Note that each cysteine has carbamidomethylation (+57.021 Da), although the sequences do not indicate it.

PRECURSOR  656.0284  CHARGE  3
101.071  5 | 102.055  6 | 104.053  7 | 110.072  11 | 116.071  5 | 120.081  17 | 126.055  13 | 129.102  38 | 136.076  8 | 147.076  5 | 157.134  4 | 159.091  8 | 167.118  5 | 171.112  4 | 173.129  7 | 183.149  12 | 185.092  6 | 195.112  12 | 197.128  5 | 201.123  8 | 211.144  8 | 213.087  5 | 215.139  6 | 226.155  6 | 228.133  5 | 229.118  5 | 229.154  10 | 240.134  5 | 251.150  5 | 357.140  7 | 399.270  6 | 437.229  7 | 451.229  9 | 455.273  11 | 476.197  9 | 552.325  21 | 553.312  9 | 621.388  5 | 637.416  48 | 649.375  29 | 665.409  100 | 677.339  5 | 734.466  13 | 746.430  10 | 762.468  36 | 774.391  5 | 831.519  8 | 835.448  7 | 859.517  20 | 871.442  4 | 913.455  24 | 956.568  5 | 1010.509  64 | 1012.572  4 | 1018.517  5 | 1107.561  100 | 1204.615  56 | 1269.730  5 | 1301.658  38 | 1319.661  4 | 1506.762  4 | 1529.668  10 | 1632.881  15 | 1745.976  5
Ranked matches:
  ARNLPLPPPPPPRGGDLMA: very strong, 99%
Bond coverage: 8 of 18; Taxon: Mus musculus; Observed mass: 1965.063 Da
Ions assigned:
| m/z | ion |
|---|---|
| 665.41 | b6 |
| 1107.56 | y11 |
| 1010.51 | y10 |
| 1204.62 | y12 |
| 637.42 | a6 |
| 1301.66 | y13 |
| 762.47 | b7 |
| 913.46 | y9 |
| 552.33 | b5 |
| 859.52 | b8 |
| 734.47 | a7 |
| 183.15 | LP-CO internal |
| 195.11 | PP internal |
| 455.27 | b4 |
| 211.14 | LP internal |
| 201.12 | DL-CO internal |
| 831.52 | a8 |
| 104.05 | imm(M) |
| 228.13 | NL internal |
| 229.12 | DL internal |
| 167.12 | PP-CO internal |
| 956.57 | b9 |
| 1745.98 | b17 |

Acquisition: Sample organism: Mus musculus. Enzyme: none (no digestion step). Note that the instrument was Q Exactive.